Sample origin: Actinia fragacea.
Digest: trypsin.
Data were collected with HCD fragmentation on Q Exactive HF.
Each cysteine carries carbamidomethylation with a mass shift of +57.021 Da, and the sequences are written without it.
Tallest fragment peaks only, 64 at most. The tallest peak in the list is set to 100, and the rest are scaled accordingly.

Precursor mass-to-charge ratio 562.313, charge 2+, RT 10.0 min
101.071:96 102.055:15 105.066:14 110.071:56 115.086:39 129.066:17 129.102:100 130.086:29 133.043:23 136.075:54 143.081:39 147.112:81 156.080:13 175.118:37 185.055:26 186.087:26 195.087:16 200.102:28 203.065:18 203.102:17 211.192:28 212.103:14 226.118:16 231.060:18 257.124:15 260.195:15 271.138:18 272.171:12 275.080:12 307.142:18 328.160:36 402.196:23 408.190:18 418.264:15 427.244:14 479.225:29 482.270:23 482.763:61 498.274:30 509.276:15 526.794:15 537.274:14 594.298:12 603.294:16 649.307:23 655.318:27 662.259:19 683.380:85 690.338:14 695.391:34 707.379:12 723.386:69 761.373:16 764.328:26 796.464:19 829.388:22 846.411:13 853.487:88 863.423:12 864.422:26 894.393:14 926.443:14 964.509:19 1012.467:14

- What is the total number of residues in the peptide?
  Residue count: 12.

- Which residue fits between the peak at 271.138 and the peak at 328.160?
  Measured gap 57.022 versus residue mass 57.021: a match to glycine (G).

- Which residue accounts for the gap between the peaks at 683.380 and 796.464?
  The residue matching the gap of 113.084 is leucine or isoleucine (L/I), residue mass 113.084.

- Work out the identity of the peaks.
  147.112  y(1) +K
260.195  y(2) +I
418.264  y(4) +SA
683.380  y(7) +GHA
796.464  y(8) +I
853.487  y(9) +G
427.244  y(9)(2+)
526.794  y(11)(2+) +AQ
143.081  b(2) +AA
271.138  b(3) +Q
328.160  b(4) +G
864.422  b(10)
129.102  y(1)-H2O
130.086  y(1)-NH3
964.509  y(10)-NH3
482.270  y(10)-H2O(2+)
482.763  y(10)-NH3(2+)
846.411  b(10)-H2O
115.086  a(2)
186.087  int(QG)
195.087  int(GH)
200.102  int(AQ)
257.124  int(AQG)
101.071  imm(Q)
110.071  imm(H)

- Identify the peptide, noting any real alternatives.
  AAQGIGHASAIK [confident]

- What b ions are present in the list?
  b2, b3, b4 and b10.

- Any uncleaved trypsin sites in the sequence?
  No site was missed.

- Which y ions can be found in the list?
  y1, y2, y4, y7, y8, y9 and y11.